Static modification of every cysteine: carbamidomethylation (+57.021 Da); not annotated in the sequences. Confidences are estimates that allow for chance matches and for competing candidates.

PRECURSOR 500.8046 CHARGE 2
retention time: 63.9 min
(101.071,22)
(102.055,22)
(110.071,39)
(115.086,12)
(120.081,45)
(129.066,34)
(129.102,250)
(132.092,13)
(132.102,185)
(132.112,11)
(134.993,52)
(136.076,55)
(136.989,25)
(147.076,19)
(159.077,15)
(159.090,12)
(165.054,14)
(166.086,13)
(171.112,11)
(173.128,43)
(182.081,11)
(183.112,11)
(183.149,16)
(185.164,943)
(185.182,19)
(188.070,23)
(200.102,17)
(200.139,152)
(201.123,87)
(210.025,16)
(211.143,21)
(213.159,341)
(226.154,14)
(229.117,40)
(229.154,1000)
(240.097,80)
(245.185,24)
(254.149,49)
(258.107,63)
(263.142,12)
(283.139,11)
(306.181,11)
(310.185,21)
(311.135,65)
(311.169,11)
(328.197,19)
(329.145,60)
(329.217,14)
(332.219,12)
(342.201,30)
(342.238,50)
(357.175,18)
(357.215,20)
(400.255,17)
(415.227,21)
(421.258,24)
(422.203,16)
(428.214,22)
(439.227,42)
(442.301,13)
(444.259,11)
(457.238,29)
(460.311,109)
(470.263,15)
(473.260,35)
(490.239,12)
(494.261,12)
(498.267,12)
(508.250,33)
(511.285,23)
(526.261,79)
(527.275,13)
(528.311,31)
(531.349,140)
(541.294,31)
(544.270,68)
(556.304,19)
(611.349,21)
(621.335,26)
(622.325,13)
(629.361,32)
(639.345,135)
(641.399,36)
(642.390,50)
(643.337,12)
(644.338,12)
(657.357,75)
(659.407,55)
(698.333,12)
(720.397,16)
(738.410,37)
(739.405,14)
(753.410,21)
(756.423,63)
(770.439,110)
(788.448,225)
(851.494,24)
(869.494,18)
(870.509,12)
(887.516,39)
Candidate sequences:
1. LVEQAKSLL, 99%
Modified residues: none | Formula: C45H81N11O14 | Calculated mass: 999.5964 Da | Mass error: -1.8 ppm | Intensity explained: 54% | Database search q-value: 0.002 | Protein's organism: Homo sapiens | Precursor neutral mass: 999.595 Da | Peptide ends: one end was not made by the enzyme | Stretches of unproven order: none
Matched peaks:
  101.071 imm(Q)
  102.055 imm(E)
  132.102 y1
  173.128 int SL-CO
  183.112 int SL-H2O
  185.164 a2
  200.102 int QA
  200.139 int AK
  201.123 int SL
  213.159 b2
  229.117 int VE
  240.097 int EQ-H2O
  245.185 y2
  258.107 int EQ
  311.135 int EQA-H2O
  328.197 int QAK
  329.145 int EQA
  329.217 int KSL
  332.219 y3
  342.201 b3
  357.175 int VEQ
  400.255 int AKSL
  415.227 int QAKS
  428.214 int VEQA
  442.301 y4-H2O
  444.259 y8²⁺
  457.238 int EQAK
  460.311 y4
  470.263 b4
  531.349 y5
  541.294 b5
  641.399 y6-H2O
  659.407 y6
  738.410 b7-H2O
  756.423 b7
  770.439 y7-H2O
  788.448 y7
  851.494 b8-H2O
  887.516 y8

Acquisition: Sample origin: Homo sapiens. Digest: chymotrypsin. MS2 spectra: HCD, acquired on Q Exactive Plus.